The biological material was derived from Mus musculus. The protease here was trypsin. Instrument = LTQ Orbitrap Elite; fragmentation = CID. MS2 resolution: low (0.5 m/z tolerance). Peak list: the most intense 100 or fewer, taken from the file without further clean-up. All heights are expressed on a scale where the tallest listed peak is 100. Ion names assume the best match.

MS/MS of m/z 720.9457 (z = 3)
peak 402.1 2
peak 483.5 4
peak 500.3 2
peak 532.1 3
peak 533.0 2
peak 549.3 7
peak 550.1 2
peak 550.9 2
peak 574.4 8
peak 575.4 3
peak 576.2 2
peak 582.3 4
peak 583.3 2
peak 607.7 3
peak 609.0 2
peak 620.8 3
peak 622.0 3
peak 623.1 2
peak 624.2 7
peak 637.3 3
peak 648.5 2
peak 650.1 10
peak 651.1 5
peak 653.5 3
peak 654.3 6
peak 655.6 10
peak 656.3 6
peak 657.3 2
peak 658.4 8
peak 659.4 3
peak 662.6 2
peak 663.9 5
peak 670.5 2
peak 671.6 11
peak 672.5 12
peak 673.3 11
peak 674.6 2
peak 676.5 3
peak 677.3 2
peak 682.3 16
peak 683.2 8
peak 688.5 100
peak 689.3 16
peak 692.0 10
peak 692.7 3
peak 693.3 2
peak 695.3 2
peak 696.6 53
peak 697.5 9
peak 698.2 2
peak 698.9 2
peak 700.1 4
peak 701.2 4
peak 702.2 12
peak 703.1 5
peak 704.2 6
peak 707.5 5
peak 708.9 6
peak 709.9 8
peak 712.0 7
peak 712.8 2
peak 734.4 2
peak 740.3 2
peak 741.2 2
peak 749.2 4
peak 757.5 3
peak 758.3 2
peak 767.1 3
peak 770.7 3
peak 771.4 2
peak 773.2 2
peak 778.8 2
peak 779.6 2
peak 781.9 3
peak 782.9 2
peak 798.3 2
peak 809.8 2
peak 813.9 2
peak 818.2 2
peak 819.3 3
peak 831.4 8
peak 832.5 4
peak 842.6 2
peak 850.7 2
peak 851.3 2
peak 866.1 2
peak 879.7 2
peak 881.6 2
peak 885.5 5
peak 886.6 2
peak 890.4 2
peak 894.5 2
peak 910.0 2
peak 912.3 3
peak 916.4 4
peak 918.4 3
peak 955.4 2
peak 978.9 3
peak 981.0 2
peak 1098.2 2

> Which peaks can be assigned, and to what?
y5 at 549.3 | b10-H3PO4^2+ at 574.4 | y6 at 650.1 | y6 isotope at 651.1 | precursor-H3PO4^3+ at 688.5 | y17^3+ at 702.2 | b12-H3PO4^2+ at 707.5 | y8 at 916.4

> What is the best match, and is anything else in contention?
GFKS(+79.97)PPC(+57.02)EDFS(+79.97)VTGESEK
Certainty: 95%

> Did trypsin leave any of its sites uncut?
1 found, after K3.

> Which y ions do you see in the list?
y5, y6, y8 and y17.

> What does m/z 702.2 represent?
The peak at m/z 702.2 is y17^3+: the last 17 residues (FKSPPCEDFSVTGESEK), charge 3+.

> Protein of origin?
Microtubule-associated protein 1A (Map1a, Q9QYR6), residues 905 to 922.